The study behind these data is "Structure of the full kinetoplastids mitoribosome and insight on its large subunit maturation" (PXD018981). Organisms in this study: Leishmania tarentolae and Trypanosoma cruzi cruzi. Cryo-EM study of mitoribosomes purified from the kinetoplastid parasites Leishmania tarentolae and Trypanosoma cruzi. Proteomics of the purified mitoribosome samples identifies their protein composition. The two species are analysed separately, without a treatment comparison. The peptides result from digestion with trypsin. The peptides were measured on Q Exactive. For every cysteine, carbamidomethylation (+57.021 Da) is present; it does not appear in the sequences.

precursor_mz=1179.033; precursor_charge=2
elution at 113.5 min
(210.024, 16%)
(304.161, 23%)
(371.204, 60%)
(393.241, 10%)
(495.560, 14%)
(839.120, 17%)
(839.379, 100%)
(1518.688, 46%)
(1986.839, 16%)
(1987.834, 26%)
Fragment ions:
y2	304.16
b3	371.20
y6	839.38
b12	1518.69
Interpretation: RVDPETWQEVYDPHWDER
Assignment confidence: about even, 60%
Also possible: none in contention
Neutral mass: 2356.051 Da